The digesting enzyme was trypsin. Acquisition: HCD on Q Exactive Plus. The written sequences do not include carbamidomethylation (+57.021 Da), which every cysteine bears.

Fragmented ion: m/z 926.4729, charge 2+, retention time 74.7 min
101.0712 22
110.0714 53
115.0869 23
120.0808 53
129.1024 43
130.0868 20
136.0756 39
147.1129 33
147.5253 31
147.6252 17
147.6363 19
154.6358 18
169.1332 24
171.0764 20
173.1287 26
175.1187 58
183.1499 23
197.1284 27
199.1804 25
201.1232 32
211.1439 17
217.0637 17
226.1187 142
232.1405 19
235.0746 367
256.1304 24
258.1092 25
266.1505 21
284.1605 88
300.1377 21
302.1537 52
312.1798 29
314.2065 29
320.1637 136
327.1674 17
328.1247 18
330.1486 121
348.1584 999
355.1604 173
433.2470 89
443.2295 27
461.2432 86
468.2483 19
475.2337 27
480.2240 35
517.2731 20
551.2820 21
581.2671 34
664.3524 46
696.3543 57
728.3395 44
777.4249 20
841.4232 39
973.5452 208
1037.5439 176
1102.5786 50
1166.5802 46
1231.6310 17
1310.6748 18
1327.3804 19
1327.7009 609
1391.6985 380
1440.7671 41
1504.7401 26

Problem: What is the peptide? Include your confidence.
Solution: M(ox)SIIPQEPVLFTGTM(ox)R, probability 0.99

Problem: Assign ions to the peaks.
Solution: 101.0712 [immonium Q], 120.0808 [immonium F], 169.1332 [int(PV-CO)], 171.0764 [b2-CH4SO], 173.1287 [int(SI-CO)], 175.1187 [y1], 183.1499 [int(IP-CO)], 197.1284 [int(PV)], 201.1232 [int(SI)], 211.1439 [int(IP)], 217.0637 [b2-H2O], 226.1187 [int(PQ)], 235.0746 [b2], 258.1092 [int(QE)], 284.1605 [b3-CH4SO], 314.2065 [int(SII)], 320.1637 [a3], 330.1486 [b3-H2O], 348.1584 [b3], 355.1604 [int(PQE)], 433.2470 [a4], 443.2295 [b4-H2O], 461.2432 [b4], 468.2483 [int(IPQE)], 480.2240 [y4], 517.2731 [y5-CH4SO], 551.2820 [int(PQEPV)], 581.2671 [y5], 664.3524 [y12-CH4SO²⁺], 696.3543 [y12²⁺], 728.3395 [y6], 777.4249 [y7-CH4SO], 841.4232 [y7], 973.5452 [y9-CH4SO], 1037.5439 [y9], 1166.5802 [y10], 1327.7009 [y12-CH4SO], 1391.6985 [y12]

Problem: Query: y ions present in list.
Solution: y1, y4, y5, y6, y7, y9, y10 and y12.

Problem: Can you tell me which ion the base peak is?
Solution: Ion b3 is the peak at m/z 348.1584: the first 3 residues (MSI), charge 1+.